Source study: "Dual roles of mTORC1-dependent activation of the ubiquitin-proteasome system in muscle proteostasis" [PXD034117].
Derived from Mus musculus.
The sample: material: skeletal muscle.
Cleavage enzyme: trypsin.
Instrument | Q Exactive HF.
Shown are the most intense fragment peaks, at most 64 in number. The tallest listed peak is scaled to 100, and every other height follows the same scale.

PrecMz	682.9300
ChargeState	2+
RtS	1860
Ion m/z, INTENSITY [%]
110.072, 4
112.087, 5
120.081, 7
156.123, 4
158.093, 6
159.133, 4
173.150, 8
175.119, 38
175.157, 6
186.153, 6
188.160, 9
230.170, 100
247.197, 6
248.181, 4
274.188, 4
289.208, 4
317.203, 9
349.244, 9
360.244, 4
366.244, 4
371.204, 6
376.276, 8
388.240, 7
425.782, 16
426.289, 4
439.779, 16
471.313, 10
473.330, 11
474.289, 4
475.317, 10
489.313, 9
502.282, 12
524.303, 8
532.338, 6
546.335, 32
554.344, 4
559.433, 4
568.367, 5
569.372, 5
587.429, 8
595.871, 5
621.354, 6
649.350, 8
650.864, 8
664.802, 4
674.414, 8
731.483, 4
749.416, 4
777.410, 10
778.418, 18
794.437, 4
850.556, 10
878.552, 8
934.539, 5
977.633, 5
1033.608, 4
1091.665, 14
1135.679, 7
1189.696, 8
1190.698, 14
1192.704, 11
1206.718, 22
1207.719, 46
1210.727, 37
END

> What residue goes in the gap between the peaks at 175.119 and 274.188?
Subtraction gives 99.069, which matches the residue mass of valine (V) (99.068).

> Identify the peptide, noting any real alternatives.
(tmt)-K(tmt)SGFVNVR
Est. probability: 99%

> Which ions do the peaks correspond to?
- imm(R-NH3), 112.087
- imm(F), 120.081
- y1-NH3, 158.093
- y1, 175.119
- tag ion, 230.170
- y2, 274.188
- y3-NH3, 371.204
- b4 2+, 439.779
- b5 2+, 489.313
- b6 2+, 546.335
- a1, 559.433
- b1, 587.429
- b7 2+, 595.871
- precursor-NH3 2+, 674.414
- b3, 731.483
- y7, 778.418
- a4, 850.556
- b4, 878.552
- b6, 1091.665

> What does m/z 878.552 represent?
Ion b4 is the peak at m/z 878.552: the first 4 residues (KSGF), charge 1+.

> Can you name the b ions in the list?
b1, b3, b4, b5, b6 and b7.

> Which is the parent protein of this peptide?
Titin (Ttn, A2ASS6), residues 22645 to 22652.